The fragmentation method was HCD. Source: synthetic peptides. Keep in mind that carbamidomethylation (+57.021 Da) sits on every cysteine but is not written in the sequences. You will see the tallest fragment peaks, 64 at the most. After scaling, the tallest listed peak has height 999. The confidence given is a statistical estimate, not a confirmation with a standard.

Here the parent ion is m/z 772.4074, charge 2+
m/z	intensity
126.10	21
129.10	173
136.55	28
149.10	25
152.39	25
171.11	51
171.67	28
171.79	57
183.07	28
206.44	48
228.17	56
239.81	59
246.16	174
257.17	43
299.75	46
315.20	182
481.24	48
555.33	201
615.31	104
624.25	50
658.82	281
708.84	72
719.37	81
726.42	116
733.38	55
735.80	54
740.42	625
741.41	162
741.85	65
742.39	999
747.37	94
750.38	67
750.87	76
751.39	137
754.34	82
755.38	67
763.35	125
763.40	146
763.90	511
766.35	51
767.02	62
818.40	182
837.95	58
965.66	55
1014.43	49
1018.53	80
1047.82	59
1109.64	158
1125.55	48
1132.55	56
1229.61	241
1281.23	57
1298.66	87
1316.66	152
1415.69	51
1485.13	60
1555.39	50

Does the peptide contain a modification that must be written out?
Negative.

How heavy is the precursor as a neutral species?
In daltons, 1542.800, from (m/z − 1.00728) × 2.

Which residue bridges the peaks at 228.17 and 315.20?
Taking the difference yields 87.03, in agreement with serine (S), residue mass 87.03.

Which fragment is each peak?
228.17 b2 | 246.16 y2 | 315.20 b3 | 615.31 y12²⁺ | 658.82 y13²⁺ | 726.42 b7 | 747.37 y7 | 763.40 precursor-H2O²⁺ | 763.90 precursor-NH3²⁺ | 818.40 y8 | 1018.53 y10 | 1132.55 y11 | 1229.61 y12 | 1298.66 b13 | 1316.66 y13 | 1415.69 y14

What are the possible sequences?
{"KVSPNSIAATEAEAR": 0.99}

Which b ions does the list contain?
b2, b3, b7 and b13.